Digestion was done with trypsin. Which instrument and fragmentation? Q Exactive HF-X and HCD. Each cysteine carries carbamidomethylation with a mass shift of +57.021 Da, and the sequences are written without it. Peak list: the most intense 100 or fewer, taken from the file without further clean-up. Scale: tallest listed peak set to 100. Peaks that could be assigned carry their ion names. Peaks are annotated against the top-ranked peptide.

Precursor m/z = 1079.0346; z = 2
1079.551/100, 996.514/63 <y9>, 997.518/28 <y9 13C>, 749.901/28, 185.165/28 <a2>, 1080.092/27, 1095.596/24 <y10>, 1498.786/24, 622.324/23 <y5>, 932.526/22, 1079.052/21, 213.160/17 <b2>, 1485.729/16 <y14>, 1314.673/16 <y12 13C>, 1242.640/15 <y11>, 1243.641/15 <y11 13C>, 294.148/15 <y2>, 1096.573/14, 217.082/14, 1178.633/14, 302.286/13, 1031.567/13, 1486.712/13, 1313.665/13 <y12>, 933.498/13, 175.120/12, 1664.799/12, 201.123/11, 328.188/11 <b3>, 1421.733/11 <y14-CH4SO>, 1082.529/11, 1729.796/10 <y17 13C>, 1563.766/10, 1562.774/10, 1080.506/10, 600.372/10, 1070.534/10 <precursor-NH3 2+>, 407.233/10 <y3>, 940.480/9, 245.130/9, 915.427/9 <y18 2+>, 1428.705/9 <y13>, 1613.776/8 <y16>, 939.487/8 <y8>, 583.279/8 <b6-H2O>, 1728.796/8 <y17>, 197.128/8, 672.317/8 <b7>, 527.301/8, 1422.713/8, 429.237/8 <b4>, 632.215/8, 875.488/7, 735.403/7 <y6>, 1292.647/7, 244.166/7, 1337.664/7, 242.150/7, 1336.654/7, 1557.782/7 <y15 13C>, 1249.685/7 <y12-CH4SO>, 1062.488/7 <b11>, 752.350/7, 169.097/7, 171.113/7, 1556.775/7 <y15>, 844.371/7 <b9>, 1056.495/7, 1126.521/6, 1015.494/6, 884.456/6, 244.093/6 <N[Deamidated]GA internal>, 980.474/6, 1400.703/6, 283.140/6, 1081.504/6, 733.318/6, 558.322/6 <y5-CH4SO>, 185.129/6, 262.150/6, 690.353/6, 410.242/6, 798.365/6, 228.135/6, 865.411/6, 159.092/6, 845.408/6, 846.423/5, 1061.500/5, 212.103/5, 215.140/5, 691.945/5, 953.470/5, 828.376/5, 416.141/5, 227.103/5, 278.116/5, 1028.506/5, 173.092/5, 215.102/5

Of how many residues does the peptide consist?
The peptide is 21 residues long.

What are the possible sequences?
LVDTN[Deamidated]GAGDAFVGGFLSQLM[Oxidation]K, probability 98%

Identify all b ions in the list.
b2, b3, b4, b7, b9 and b11.

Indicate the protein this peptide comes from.
Adenosine kinase (Esi_0003_0176, D7FW16), residues 289 to 309.